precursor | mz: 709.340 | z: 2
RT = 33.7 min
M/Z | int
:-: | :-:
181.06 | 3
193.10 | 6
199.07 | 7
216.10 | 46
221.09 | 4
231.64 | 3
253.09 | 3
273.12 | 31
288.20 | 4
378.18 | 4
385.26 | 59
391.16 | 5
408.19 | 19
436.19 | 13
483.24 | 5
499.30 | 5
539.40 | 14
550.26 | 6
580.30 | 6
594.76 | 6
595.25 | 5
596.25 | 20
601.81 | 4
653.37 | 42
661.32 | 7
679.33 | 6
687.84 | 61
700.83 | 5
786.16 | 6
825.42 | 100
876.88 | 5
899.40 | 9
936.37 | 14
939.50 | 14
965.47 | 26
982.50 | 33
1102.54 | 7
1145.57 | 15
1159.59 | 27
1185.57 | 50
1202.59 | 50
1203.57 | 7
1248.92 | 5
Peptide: SQGYR[Deamidated]DGPGNPLR - 0.90
PTMs: citrullination on R5
Calculated mass: 1416.6746 Da
Backbone bonds with an ion: 8 of 12
Source protein: Ubiquitin carboxyl-terminal hydrolase 7 (USP7, Q93009)
Taxon: Homo sapiens
Neutral mass: 1416.665 Da
What each peak is:
- 288.20: y2
- 385.26: y3
- 499.30: y4
- 653.37: y6
- 825.42: y8
- 982.50: y9
- 1145.57: y10
- 1202.59: y11
- 601.81: y11^2+
- 216.10: b2
- 273.12: b3
- 436.19: b4
- 965.47: y9-NH3
- 483.24: y9-NH3^2+
- 1185.57: y11-NH3
- 199.07: b2-NH3
- 408.19: a4
- 700.83: prec-NH3^2+
- 193.10: int. GY-CO
- 221.09: int. GY
- 378.18: int. GYR[Deamidated]

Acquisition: Species: Homo sapiens. Experimental condition: material: exosomes (extracellular vesicles) from AML blasts; clinical group: acute myeloid leukemia; method: LC-MS/MS, Q Exactive. Proteolysis: trypsin. Fragmentation: HCD.